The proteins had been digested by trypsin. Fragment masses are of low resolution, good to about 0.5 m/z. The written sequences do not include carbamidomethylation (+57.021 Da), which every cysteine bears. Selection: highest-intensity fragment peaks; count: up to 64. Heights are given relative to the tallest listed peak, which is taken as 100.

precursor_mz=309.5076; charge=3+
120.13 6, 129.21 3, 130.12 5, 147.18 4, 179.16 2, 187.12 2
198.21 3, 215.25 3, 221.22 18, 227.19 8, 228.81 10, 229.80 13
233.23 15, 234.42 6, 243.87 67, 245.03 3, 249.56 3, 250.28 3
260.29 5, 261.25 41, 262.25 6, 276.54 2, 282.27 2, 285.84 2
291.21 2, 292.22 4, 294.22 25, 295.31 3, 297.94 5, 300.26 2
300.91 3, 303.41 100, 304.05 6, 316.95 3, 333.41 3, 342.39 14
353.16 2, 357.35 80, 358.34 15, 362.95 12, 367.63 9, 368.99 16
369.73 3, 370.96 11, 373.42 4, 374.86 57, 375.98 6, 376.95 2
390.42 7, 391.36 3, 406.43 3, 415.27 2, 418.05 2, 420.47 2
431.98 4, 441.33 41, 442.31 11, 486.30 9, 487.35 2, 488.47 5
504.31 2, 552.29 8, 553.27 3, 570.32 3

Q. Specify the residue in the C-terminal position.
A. K (lysine).

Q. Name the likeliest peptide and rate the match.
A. SRIEFFK
Assignment confidence: 0.99

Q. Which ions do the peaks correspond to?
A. 357.35 b3+; 243.87 b4++; 441.33 y3+; 294.22 y2+; 221.22 y3++; 358.34 b3+ isotope; 342.39 y5++; 442.31 y3+ isotope; 486.30 b4+; 552.29 y4-H2O+; 120.13 immonium F; 147.18 y1+; 553.27 y4-H2O+ isotope; 570.32 y4+; 487.35 b4+ isotope